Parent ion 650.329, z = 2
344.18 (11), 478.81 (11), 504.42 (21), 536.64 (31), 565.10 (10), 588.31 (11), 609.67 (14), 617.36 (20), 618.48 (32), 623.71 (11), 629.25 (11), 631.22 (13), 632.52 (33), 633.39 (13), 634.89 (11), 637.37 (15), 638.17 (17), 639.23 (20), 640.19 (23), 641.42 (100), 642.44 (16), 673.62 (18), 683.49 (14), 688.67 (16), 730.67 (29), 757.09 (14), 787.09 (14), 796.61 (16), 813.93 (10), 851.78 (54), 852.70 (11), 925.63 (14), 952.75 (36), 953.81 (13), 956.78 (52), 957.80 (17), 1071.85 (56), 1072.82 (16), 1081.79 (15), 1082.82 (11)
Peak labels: 688.67: y6 | 851.78: y7 | 952.75: y8 | 1081.79: y9 | 796.61: b7-H2O | 641.42: p-H2O(2+) | 852.70: y7 isotope | 953.81: y8 isotope | 1082.82: y9 isotope
Rank 1: M[+15.9949]AETYSDLLLK - 0.99
Modifications: oxidation on M1 | Formula: C57H94N12O20S | Calculated mass: 1298.6428 Da | Backbone bonds with an ion: 4 of 10 | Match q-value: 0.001 | Neutral mass: 1298.643 Da

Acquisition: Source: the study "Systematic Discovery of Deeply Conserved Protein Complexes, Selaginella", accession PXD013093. Source organism: Selaginella moellendorffii. Sample details: run type: fraction series; material: green tissue; extract: native protein extract, size exclusion chromatography; fraction: SEC fraction 04. Cleavage enzyme: trypsin. Acquired on Orbitrap Fusion Lumos. Fragment masses are of low resolution, good to about 0.5 m/z.